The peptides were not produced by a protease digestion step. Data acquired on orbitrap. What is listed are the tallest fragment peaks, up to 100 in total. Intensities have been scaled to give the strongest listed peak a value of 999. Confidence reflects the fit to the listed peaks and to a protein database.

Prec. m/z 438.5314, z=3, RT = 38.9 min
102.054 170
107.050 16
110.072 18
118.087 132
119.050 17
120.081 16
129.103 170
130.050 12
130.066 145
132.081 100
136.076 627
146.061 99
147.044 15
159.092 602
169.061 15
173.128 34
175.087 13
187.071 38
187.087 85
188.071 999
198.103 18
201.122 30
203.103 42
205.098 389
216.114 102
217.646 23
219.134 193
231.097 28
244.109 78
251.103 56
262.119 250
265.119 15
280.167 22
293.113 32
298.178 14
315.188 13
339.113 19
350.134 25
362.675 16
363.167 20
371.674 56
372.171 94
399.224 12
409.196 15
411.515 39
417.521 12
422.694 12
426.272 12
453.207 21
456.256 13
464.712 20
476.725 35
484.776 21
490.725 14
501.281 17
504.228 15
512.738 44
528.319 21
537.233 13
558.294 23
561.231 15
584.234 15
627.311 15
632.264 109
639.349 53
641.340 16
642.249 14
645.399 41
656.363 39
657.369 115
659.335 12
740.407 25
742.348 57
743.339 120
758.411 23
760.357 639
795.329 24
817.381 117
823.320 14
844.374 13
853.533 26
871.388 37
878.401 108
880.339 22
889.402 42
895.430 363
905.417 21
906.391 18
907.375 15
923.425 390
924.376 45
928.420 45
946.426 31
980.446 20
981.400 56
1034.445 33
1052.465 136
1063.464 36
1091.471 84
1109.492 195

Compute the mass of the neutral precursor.
Using (m/z − 1.00728) × 3, the mass is 1312.572 Da.

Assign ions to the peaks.
m/z 205.10: y1 +W
m/z 262.12: y2 +G
m/z 501.28: b4
m/z 558.29: b5 +G
m/z 760.36: b7 +SD
m/z 923.43: b8 +Y
m/z 1052.47: b9 +E
m/z 1109.49: b10 +G
m/z 187.09: y1-H2O
m/z 244.11: y2-H2O
m/z 584.23: y10-H2O(2+)
m/z 742.35: b7-H2O
m/z 743.34: b7-NH3
m/z 371.67: b7-H2O(2+)
m/z 372.17: b7-NH3(2+)
m/z 905.42: b8-H2O
m/z 906.39: b8-NH3
m/z 453.21: b8-H2O(2+)
m/z 1034.45: b9-H2O
m/z 1091.47: b10-H2O
m/z 895.43: a8
m/z 169.06: int(EG-H2O)
m/z 187.07: int(EG)
m/z 265.12: int(YE-CO)
m/z 293.11: int(YE)
m/z 350.13: int(YEG)
m/z 136.08: imm(Y)
m/z 159.09: imm(W)

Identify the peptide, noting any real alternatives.
KTRDGSDYEGW
Probability: 99%

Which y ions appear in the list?
y1 and y2.

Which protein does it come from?
Neutral alpha-glucosidase AB (GANAB, Q14697), residues 491 to 501.